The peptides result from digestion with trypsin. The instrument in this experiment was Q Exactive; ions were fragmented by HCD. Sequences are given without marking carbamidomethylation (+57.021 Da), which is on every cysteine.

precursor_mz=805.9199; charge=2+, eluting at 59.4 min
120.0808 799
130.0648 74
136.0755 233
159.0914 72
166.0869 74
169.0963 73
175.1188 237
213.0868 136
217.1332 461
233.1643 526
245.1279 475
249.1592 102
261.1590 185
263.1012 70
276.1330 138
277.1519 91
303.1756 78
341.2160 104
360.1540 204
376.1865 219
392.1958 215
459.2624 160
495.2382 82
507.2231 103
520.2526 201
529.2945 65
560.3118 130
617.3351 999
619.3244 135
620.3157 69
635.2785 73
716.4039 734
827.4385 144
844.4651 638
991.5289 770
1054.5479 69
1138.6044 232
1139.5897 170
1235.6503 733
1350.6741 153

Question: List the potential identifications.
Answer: LFDPFFQVGTGVQR
Probability correct: 99%

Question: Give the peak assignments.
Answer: y1+ +R at 175.12, y2+ +Q at 303.18, y4+ +GV at 459.26, y5+ +T at 560.31, y6+ +G at 617.34, y7+ +V at 716.40, y8+ +Q at 844.47, y9+ +F at 991.53, y10+ +F at 1138.60, y11+ +P at 1235.65, y12+ +D at 1350.67, b2+ +LF at 261.16, b3+ +D at 376.19, y8-NH3+ at 827.44, a2+ at 233.16, DP internal at 213.09, PF-CO internal at 217.13, PF internal at 245.13, FD internal at 263.10, FQ internal at 276.13, FDP internal at 360.15, PFF internal at 392.20, FDPF internal at 507.22, PFFQ internal at 520.25, PFFQV internal at 619.32, Imm-F at 120.08

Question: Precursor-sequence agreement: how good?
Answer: Referenced to the computed m/z of 805.9199, the error is 0.0 ppm.

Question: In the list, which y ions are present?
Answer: y1, y2, y4, y5, y6, y7, y8, y9, y10, y11 and y12.

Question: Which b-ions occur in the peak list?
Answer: b2 and b3.